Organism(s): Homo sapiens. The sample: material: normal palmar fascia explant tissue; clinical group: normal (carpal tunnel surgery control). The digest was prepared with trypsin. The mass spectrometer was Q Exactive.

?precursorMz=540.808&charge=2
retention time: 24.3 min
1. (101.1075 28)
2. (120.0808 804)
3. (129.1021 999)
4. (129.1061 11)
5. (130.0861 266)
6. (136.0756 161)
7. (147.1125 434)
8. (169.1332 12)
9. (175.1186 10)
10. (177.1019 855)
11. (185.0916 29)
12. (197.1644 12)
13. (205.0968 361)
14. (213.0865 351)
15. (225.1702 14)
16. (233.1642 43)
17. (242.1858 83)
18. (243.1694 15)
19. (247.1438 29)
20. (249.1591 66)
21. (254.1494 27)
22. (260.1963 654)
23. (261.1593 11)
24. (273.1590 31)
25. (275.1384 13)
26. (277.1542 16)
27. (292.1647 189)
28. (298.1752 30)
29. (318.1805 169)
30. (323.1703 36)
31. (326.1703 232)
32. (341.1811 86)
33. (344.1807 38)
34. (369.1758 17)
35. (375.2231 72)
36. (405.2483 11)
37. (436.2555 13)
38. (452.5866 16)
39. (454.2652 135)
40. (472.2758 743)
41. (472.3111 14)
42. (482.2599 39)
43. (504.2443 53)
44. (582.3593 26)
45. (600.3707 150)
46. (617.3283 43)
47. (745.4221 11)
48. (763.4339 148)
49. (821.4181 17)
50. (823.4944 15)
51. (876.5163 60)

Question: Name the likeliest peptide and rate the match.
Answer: GFIYKPDLK (99%)

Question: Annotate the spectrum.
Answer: 129.10: y1-H2O, 177.10: a2, 120.08: imm F, 472.28: y4, 260.20: y2, 147.11: y1, 205.10: b2, 213.09: internal-PD, 130.09: y1-NH3, 326.17: internal-PDL, 292.16: internal-YK, 318.18: b3, 136.08: imm Y, 600.37: y5, 763.43: y6, 454.27: y4-H2O, 341.18: internal-KPD, 242.19: y2-H2O, 375.22: y3, 249.16: internal-IY-CO, 876.52: y7, 504.24: internal-YKPD, 233.16: internal-FI-CO, 185.09: internal-PD-CO, 101.11: imm K, 582.36: y5-H2O, 821.42: b7, 277.15: internal-IY, 243.17: y2-NH3, 261.16: internal-FI, 405.25: internal-IYK, 745.42: y6-H2O

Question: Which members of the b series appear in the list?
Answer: b2, b3 and b7.

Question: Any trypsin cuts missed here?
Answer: None present.

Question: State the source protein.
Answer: Fibrillin-1 (FBN1, P35555), residues 795 to 803.

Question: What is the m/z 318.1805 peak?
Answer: The ion observed at m/z 318.1805 is b3. It represents the first 3 residues (GFI), charge 1+.